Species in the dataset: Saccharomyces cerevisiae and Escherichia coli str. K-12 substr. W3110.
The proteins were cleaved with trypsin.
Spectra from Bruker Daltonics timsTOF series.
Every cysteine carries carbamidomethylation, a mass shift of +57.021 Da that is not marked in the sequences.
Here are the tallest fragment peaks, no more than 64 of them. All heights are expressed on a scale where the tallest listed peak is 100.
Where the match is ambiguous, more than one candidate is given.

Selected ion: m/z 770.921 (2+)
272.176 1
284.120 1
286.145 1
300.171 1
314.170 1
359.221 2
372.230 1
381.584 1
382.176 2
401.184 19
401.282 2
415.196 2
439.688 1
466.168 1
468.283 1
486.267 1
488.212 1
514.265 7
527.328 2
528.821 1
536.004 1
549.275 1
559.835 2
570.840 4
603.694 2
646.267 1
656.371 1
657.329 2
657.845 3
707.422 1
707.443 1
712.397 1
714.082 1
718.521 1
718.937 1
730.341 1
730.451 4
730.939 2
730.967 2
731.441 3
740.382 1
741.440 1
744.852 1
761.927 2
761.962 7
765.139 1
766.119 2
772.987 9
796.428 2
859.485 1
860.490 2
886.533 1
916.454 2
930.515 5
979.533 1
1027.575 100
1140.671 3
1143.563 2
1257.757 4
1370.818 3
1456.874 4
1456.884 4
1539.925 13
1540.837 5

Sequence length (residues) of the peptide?
13 residues.

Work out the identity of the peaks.
401.282 y3 +LIR | 730.451 y6 +TLD | 859.485 y7 +E | 930.515 y8 +A | 1027.575 y9 +P | 1140.671 y10 +L | 570.840 y10(2+) | 401.184 b3 +DVW | 514.265 b4 +L | 486.267 a4 | 761.927 p-18(2+) | 1540.837 p | 272.176 internal-WL-28 | 300.171 internal-WL

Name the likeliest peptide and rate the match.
{"DVWLPAETLDLIR": "confident, 99%"}

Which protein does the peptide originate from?
Isocitrate dehydrogenase [NADP] (icd, P08200, Escherichia coli), residues 81 to 93.

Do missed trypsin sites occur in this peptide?
No missed cleavages.